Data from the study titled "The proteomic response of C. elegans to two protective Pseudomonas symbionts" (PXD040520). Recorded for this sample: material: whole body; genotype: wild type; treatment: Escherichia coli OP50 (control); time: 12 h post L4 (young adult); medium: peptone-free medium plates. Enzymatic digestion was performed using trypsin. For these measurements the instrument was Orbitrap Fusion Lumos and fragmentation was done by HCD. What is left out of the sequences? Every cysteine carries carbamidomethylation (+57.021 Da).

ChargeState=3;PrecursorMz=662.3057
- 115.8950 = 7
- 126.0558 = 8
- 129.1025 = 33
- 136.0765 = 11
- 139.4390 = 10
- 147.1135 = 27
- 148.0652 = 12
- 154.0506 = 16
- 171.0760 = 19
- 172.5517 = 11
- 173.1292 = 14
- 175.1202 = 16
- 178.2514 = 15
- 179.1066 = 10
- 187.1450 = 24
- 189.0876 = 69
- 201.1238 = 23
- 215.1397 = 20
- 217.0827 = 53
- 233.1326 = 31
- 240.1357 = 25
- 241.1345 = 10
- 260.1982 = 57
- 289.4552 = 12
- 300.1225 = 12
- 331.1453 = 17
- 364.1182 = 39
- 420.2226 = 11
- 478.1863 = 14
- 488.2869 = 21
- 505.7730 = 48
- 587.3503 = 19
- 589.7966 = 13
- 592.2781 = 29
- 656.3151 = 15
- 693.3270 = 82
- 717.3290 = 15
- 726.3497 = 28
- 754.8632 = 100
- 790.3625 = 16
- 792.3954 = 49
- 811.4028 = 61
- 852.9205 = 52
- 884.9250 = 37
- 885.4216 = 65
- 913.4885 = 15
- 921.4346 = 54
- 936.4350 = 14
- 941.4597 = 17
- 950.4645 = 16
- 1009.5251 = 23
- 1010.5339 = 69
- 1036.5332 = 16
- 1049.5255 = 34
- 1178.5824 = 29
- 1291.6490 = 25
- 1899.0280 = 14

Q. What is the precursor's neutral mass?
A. From (m/z − 1.00728) × 3 we get 1983.895 Da.

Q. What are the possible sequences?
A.
- SEM(ox)IGCIEKEVTGCDLK - very high

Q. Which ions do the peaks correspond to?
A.
m/z 129.10: y1-18
m/z 147.11: y1
m/z 173.13: int. VT-28
m/z 189.09: a2
m/z 201.12: int. VT
m/z 217.08: b2
m/z 260.20: y2
m/z 300.12: b3-64
m/z 331.15: int. IGC
m/z 364.12: b3
m/z 589.80: y10^2
m/z 592.28: y5
m/z 693.33: y6
m/z 726.35: y12^2
m/z 754.86: y13^2
m/z 792.40: y7
m/z 811.40: y14^2
m/z 852.92: y15-64^2
m/z 884.93: y15^2
m/z 885.42: y15^2 isotope
m/z 921.43: y8
m/z 1049.53: y9
m/z 1178.58: y10